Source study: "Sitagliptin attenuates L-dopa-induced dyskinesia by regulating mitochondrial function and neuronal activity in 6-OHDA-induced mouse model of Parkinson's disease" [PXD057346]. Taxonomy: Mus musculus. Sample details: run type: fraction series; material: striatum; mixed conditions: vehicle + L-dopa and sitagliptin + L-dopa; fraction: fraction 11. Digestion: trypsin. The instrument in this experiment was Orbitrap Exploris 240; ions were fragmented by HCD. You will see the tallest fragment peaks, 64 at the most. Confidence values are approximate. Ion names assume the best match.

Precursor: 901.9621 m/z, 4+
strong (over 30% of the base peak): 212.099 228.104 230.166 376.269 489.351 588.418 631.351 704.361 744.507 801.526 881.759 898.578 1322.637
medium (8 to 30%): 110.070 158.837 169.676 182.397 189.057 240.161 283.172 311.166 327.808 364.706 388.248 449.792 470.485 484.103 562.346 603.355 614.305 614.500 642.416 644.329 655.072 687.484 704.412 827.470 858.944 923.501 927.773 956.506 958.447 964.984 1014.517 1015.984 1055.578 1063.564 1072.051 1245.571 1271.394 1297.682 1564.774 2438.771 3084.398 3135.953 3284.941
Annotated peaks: 376.269 y1, 489.351 y2, 588.418 y3, 687.484 y4, 744.507 y5, 801.526 y6, 898.578 y7, 449.792 y7++, 614.305 b3-CH4SO, 388.248 a1, 212.099 internal PGG, 311.166 internal PGGV, 230.166 whole tag
Suggested sequence: (+229.16)-WM(+15.99)DWK(+229.16)DRWGQEVISGNEDPGGVVLK(+229.16)
Probability correct: 90%
Formula: C154[13C]12H253N38[15N]3O46S
Monoisotopic mass: 3603.8753 Da
Intensity explained: 42%
Cleavages seen: 7 of 24
Organism: Mus musculus
Measured neutral mass: 3603.819 Da
Order not fixed by the main ion series: W1-D18
Another precursor seems to contribute: (+229.16)-SSVGAPVEVTHNFQVDFVWK(+229.16) [z=3] - 562.346 y2, 631.351 b5, 827.470 b7, 923.501 y5, 956.506 b8, 1055.578 b9